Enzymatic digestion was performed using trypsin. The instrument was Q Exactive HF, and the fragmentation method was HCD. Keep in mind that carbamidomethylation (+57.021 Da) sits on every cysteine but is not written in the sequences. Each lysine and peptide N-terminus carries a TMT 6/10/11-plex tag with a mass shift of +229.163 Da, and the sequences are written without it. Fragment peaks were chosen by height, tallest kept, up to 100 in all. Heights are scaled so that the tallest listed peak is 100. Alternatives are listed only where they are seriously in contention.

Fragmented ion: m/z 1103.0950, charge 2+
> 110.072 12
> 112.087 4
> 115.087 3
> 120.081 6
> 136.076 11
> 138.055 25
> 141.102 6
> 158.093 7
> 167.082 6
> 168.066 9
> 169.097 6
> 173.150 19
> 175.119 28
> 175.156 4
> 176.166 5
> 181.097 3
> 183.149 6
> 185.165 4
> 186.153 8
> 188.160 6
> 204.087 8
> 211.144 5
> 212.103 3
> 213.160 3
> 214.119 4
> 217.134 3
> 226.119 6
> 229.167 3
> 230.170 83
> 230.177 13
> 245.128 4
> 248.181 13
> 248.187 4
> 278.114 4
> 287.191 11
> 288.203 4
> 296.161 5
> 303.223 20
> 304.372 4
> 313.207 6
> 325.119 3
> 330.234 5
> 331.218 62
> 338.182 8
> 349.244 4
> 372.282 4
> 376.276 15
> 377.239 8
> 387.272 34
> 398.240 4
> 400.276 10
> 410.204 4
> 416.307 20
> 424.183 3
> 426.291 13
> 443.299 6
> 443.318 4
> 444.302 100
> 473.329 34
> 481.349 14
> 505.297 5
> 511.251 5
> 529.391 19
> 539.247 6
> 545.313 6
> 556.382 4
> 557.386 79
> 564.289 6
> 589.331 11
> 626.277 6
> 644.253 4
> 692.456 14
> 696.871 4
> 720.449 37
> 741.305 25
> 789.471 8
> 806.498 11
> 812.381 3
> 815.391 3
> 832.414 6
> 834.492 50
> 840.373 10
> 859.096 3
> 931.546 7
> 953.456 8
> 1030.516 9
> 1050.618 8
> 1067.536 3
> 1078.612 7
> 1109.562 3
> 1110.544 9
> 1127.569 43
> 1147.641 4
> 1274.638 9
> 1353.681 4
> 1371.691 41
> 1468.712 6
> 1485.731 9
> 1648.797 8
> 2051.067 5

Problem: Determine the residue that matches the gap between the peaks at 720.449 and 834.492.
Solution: A difference of 114.043 is observed; it matches asparagine (N), residue mass 114.043.

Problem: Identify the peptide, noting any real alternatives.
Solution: {"TLLYNPFPPTNESDVIR": "99%"}

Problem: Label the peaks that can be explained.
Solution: 112.09 = immonium R-17 | 120.08 = immonium F | 136.08 = immonium Y | 158.09 = y1-17 | 175.12 = y1 | 185.17 = internal VI-28 | 212.10 = internal NP | 213.16 = internal VI | 217.13 = internal PF-28 | 230.17 = tag ion | 245.13 = internal PF | 278.11 = internal YN | 288.20 = y2 | 296.16 = internal PPT | 303.22 = a1 | 331.22 = b1 | 387.27 = y3 | 410.20 = internal PPTN | 416.31 = a2 | 426.29 = b2-18 | 444.30 = b2 | 529.39 = a3 | 539.25 = internal PPTNE | 557.39 = b3 | 564.29 = y10^2+ | 589.33 = y5 | 626.28 = internal PPTNES | 644.25 = internal PTNESD | 692.46 = a4 | 720.45 = b4 | 806.50 = a5 | 815.39 = y7-17 | 832.41 = y7 | 834.49 = b5 | 931.55 = b6 | 1030.52 = y9 | 1050.62 = a7 | 1078.61 = b7 | 1109.56 = y10-18 | 1110.54 = y10-17 | 1127.57 = y10 | 1274.64 = y11 | 1353.68 = y12-18 | 1371.69 = y12 | 1468.71 = y13-17 | 1485.73 = y13 | 1648.80 = y14

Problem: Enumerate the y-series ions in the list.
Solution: y1, y2, y3, y5, y7, y9, y10, y11, y12, y13 and y14.

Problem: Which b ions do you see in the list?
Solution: b1, b2, b3, b4, b5, b6 and b7.